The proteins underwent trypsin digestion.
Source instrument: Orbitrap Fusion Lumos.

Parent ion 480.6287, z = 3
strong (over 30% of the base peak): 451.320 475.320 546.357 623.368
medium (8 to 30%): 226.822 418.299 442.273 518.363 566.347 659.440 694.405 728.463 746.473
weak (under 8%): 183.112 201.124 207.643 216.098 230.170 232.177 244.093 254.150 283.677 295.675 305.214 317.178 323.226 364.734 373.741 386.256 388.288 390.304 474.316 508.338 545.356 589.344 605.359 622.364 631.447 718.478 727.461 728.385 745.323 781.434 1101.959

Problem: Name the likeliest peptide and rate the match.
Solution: [TMTpro]-LGALSAGDK[TMTpro], 0.99

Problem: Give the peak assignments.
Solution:
m/z 183.112: internal-LS-18
m/z 201.124: internal-LS
m/z 216.098: internal-SAG
m/z 244.093: internal-AGD
m/z 283.677: y2(2+)
m/z 305.214: tag ion
m/z 390.304: a1
m/z 418.299: b1
m/z 451.320: y1
m/z 475.320: b2
m/z 518.363: a3
m/z 546.357: b3
m/z 566.347: y2
m/z 605.359: y3-18
m/z 623.368: y3
m/z 631.447: a4
m/z 659.440: b4
m/z 694.405: y4
m/z 718.478: a5
m/z 728.463: b5-18
m/z 746.473: b5
m/z 781.434: y5

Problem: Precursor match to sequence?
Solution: Calculated m/z: 480.6286; error: +0.1 ppm.